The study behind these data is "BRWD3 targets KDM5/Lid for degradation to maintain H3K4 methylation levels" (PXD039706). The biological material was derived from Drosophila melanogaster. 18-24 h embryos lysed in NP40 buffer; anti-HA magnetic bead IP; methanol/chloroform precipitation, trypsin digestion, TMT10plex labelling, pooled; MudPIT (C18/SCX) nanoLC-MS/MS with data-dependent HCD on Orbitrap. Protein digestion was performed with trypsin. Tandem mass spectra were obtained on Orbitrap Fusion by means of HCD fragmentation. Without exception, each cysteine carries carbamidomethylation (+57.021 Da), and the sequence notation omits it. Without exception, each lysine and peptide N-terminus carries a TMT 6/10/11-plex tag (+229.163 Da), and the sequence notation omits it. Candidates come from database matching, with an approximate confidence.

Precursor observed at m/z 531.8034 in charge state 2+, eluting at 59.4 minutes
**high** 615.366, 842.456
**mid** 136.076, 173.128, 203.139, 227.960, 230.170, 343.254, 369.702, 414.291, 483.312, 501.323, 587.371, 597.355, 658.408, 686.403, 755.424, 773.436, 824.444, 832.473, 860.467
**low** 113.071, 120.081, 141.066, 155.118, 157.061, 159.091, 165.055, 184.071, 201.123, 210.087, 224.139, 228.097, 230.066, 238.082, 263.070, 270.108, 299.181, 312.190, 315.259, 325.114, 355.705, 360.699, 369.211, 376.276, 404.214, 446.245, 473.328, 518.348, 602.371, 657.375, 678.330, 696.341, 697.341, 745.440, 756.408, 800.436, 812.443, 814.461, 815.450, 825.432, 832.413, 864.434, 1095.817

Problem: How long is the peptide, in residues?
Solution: The peptide is 9 residues long.

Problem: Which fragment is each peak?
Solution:
- y2 +IA, 203.139
- b1 +I, 343.254
- b2 +A, 414.291
- b3 +S, 501.323
- b4 +N, 615.366
- b5 +A, 686.403
- b6 +S, 773.436
- b7 +S, 860.467
- b3-H2O, 483.312
- b4-H2O, 597.355
- b6-H2O, 755.424
- b6-NH3, 756.408
- b7-H2O, 842.456
- a1, 315.259
- a3, 473.328
- a4, 587.371
- a5, 658.408
- a6, 745.440
- a7, 832.473
- SI-CO internal, 173.128
- SI internal, 201.123
- cleaved tag, 230.170

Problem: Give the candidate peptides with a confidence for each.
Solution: IASNASSIA
Estimated confidence: 99%

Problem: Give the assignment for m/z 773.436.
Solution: The annotation at m/z 773.436 is b6, which stands for the first 6 residues (IASNAS), charge 1+.

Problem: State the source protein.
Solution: Large ribosomal subunit protein uL14 (RpL23, P48159), residues 132 to 140; the same sequence is also encoded elsewhere (other genes: 1).

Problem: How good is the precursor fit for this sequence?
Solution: Calculated m/z 531.8033 implies an error of +0.3 ppm.